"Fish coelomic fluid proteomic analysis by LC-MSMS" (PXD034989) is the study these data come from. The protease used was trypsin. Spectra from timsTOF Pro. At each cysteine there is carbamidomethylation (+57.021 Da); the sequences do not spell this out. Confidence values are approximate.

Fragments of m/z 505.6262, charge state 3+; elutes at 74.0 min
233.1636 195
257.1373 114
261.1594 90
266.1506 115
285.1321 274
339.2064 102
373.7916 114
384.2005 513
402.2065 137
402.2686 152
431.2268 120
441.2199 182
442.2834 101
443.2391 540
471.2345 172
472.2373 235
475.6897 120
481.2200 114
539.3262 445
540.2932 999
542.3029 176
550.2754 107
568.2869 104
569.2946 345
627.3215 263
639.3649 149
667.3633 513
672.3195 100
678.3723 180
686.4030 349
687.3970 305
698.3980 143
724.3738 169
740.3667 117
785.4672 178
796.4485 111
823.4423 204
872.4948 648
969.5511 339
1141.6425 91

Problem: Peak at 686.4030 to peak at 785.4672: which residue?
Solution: The step is 99.0642; valine (V) has residue mass 99.0684 and matches it.

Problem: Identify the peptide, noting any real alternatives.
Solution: FLITAPSVFHVGVK
Certainty: 0.99

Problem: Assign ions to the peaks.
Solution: a2 233.1636 | b2 261.1594 | int VFH 384.2005 | y4 402.2686 | int PSVF 431.2268 | int SVFH 471.2345 | y5 539.3262 | int PSVFH 568.2869 | y6 686.4030 | y7 785.4672 | y8 872.4948 | y9 969.5511 | y11 1141.6425

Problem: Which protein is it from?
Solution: Complement C4-B isoform X1 (c4b, A0A6P6R371, Carassius auratus), residues 27 to 40 (shared; other genes: 6).

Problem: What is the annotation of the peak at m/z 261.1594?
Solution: The ion b2 accounts for m/z 261.1594: the first 2 residues (FL), charge 1+.